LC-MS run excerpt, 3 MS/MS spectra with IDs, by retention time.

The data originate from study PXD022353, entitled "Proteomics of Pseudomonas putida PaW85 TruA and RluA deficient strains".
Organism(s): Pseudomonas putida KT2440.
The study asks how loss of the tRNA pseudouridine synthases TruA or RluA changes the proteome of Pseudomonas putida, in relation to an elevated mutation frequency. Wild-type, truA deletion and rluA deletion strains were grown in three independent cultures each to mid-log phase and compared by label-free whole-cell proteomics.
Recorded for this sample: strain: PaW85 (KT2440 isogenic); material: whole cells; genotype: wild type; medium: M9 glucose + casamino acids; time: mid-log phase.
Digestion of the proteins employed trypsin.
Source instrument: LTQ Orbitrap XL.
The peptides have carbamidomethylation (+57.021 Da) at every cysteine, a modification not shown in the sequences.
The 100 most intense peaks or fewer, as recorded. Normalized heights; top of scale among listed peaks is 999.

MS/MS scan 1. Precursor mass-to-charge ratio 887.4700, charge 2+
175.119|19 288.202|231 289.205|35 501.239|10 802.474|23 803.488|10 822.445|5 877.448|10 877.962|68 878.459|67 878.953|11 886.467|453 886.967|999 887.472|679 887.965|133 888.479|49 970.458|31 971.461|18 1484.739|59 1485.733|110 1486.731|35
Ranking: {"EQSRPISGDTGLKDIR picked at isotope +2": "probable"}
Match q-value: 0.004
Fragment annotation: y1 = 175.119, y2 = 288.202, y2 13C = 289.205, b4 = 501.239, y7 = 802.474, precursor-NH3++ = 877.962, precursor-NH3++ 13C = 878.459, precursor-NH3++ 13C2 = 878.953, precursor++ = 886.467, precursor++ 13C = 886.967, precursor++ 13C2 = 887.472, b9 = 970.458, b9 13C = 971.461, b14 = 1484.739, b14 13C = 1485.733, b14 13C2 = 1486.731

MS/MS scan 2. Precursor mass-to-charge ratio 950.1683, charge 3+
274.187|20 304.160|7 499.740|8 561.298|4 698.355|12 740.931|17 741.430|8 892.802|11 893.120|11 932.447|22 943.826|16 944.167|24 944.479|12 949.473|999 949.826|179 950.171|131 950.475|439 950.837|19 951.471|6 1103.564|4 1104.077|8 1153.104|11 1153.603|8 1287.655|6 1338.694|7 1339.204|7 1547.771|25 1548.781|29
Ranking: {"VASGNLVTARPIGVLEGVDYHHTGEVR picked at isotope +2": "probable"}
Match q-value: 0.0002
Fragment annotation: y2 = 274.187, y8++ = 499.740, y5 = 561.298, y6 = 698.355, y25+++ = 892.802, precursor-NH3+++ = 943.826, precursor-NH3+++ 13C = 944.167, y20++ = 1103.564, y21++ = 1153.104, y21++ 13C = 1153.603, y25++ = 1338.694, y25++ 13C = 1339.204

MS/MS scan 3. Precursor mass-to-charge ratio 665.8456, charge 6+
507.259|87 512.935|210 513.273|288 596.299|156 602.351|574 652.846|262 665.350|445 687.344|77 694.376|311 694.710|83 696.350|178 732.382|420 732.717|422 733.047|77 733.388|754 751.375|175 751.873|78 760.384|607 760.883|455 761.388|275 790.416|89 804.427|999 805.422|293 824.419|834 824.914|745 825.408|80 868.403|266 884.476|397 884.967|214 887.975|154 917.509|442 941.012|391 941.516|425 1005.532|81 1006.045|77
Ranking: {"MINKESLTHHISQQFNAELEEVRSHLLAMGGLVEK picked at isotope +1": "probable"}
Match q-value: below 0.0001
Fragment annotation: b13+++ = 507.259, b10++ = 596.299, y6 = 602.351, b11++ = 652.846, b12-H2O++ = 687.344, y19+++ = 694.376, y19+++ 13C = 694.710, b12++ = 696.350, y20+++ = 732.382, y20+++ 13C = 732.717, y20+++ 13C2 = 733.047, y7 = 733.388, b13-H2O++ = 751.375, b13-H2O++ 13C = 751.873, b13++ = 760.384, b13++ 13C = 760.883, b13++ 13C2 = 761.388, y8 = 804.427, b14++ = 824.419, b14++ 13C = 824.914, y16++ = 884.476, y9 = 917.509, y17++ = 941.012, y17++ 13C = 941.516, y18++ = 1005.532